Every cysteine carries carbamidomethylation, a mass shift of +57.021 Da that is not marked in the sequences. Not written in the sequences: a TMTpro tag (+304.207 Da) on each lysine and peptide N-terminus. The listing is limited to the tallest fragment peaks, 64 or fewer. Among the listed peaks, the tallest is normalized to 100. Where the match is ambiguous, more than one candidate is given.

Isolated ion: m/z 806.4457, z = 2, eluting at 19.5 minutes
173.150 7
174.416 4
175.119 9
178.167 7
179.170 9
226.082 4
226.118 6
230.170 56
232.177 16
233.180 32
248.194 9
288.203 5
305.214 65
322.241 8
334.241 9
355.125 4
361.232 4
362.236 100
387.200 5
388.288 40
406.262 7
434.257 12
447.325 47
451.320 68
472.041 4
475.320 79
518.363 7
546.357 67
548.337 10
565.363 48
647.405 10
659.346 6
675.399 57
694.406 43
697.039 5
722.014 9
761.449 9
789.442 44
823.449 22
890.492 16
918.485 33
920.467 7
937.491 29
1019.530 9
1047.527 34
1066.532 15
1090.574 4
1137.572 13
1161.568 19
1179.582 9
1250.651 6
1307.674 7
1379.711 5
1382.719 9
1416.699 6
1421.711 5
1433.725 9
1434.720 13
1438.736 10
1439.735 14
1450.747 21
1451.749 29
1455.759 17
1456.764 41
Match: GLAENEENK - confident, 99%
Formula: C56[13C]14H116N14[15N]4O24; Intensity explained: 65%; Bonds covered: 8 of 8
Peak identities:
451.320 → y1
565.363 → y2
694.406 → y3
823.449 → y4
937.491 → y5
1066.532 → y6
1137.572 → y7
1250.651 → y8
362.236 → b1
475.320 → b2
546.357 → b3
675.399 → b4
789.442 → b5
918.485 → b6
1047.527 → b7
1161.568 → b8
548.337 → y2-NH3
920.467 → y5-NH3
334.241 → a1
447.325 → a2
518.363 → a3
647.405 → a4
761.449 → a5
890.492 → a6
1019.530 → a7
305.214 → whole tag

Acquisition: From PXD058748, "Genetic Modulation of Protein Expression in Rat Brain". The sample comes from Rattus norvegicus. Sample details: material: whole brain. The peptides result from digestion with trypsin. Note that the data were acquired on Orbitrap Fusion with HCD fragmentation.